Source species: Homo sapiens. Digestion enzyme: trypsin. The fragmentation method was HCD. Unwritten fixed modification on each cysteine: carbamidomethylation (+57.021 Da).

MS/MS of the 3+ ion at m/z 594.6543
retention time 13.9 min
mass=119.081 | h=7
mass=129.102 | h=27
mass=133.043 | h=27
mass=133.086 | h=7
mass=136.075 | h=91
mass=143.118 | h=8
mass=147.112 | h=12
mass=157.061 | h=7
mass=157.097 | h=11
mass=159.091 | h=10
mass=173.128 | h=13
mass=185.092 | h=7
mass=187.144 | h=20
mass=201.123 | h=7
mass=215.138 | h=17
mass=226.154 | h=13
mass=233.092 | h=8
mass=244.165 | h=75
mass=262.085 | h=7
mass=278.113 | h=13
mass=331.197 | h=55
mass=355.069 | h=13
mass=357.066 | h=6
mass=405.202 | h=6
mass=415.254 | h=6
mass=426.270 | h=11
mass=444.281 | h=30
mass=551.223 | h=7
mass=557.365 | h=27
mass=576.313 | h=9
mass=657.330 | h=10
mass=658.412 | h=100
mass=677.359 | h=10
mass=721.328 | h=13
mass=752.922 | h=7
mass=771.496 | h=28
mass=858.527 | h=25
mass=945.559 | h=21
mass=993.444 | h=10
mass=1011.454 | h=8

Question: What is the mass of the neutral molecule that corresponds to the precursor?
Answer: Subtract 1.00728 from the m/z and multiply the result by 3: 1780.941 Da.

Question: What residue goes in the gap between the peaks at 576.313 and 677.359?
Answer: Gap: 101.046 | Match: threonine (T) | Residue mass: 101.048

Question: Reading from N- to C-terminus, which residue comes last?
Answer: K, lysine.

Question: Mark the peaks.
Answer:
- 658.412: y6
- 136.075: imm(Y)
- 244.165: y2
- 331.197: y3
- 444.281: y4
- 771.496: y7
- 133.043: imm(C(cam))
- 129.102: y1-H2O
- 557.365: y5
- 858.527: y8
- 945.559: y9
- 187.144: LT-CO internal
- 215.138: LT internal
- 173.128: SI-CO internal
- 278.113: b2
- 226.154: y2-H2O
- 147.112: y1
- 426.270: y4-H2O
- 157.097: y3-H2O++
- 677.359: b6
- 993.444: b9-H2O
- 576.313: b5
- 1011.454: b9
- 185.092: SP internal
- 262.085: TC internal
- 752.922: y14++
- 201.123: SI internal
- 415.254: SITI internal

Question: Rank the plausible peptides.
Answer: YNKGLTCSSITILSPK 0.99

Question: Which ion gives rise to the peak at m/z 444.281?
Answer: m/z 444.281 is due to y4, that is, the last 4 residues (LSPK), charge 1+.

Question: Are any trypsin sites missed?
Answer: 1 altogether: after K3.